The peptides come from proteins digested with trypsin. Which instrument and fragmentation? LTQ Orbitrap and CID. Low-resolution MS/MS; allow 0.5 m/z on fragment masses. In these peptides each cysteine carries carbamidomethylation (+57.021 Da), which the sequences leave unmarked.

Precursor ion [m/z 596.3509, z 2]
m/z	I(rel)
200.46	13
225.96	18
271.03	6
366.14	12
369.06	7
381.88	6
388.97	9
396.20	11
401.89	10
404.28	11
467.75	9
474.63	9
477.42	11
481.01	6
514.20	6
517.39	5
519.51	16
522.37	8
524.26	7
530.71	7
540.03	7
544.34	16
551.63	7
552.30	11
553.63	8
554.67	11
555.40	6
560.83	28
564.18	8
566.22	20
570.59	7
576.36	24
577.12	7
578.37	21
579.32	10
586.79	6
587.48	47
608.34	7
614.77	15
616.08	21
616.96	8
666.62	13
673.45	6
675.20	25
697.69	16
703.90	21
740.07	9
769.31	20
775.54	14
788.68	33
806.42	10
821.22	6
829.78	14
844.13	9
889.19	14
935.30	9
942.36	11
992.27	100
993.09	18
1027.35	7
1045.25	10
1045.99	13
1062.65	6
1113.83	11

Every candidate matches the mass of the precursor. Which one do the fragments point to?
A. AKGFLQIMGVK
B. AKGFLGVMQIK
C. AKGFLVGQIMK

(C)
Matched ions (b and y): 10 for A, 11 for B and 13 for C.

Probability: 99%
Interpreted peaks: 519.51: y4, 576.36: y5, 788.68: y7, 992.27: y9, 200.46: b2, 404.28: b4, 517.39: b5, 673.45: b7, 587.48: parent-H2O^2, 993.09: y9 iso1